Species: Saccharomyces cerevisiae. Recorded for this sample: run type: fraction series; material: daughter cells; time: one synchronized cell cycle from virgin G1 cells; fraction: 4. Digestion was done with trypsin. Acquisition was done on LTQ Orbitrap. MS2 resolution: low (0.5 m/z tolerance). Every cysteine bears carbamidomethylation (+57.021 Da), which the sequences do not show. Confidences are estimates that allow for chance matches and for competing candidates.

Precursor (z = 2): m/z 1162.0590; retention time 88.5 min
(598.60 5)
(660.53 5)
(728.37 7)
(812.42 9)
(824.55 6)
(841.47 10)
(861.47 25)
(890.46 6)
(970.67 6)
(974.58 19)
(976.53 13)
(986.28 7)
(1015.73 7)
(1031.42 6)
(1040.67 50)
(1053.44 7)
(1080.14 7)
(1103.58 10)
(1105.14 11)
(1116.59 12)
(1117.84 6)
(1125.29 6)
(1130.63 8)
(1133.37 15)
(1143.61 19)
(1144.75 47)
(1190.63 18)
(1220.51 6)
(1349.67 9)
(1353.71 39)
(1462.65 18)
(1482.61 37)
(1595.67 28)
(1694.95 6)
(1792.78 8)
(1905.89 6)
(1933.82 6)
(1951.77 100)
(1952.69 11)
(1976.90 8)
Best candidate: NEKPCVIEYSEISNELAEAK (firm)
Modifications: only the fixed ones
Monoisotopic mass: 2322.1049 Da
Precursor mass error: -0.6 ppm
Matched intensity: 79%
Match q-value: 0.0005
Protein: UDP-N-acetylglucosamine pyrophosphorylase (QRI1, P43123)
Observed mass: 2322.103 Da
Stretches of unproven order: P4-C5, S13-N14, A19-K20
Marked peaks: 660.53 [y(6)]; 728.37 [b(6)]; 824.55 [b(7)-NH3]; 841.47 [b(7)]; 861.47 [y(8)]; 970.67 [b(8)]; 974.58 [y(9)]; 976.53 [y(17)^2+]; 1040.67 [y(18)^2+]; 1053.44 [b(18)^2+]; 1103.58 [y(10)]; 1105.14 [y(19)^2+]; 1116.59 [b(9)-NH3]; 1133.37 [b(9)]; 1190.63 [y(11)]; 1220.51 [b(10)]; 1349.67 [b(11)]; 1353.71 [y(12)]; 1462.65 [b(12)]; 1482.61 [y(13)]; 1595.67 [y(14)]; 1694.95 [y(15)]; 1792.78 [b(15)]; 1905.89 [b(16)]; 1933.82 [y(17)-H2O]; 1951.77 [y(17)]; 1952.69 [y(17) 13C]; 1976.90 [b(17)]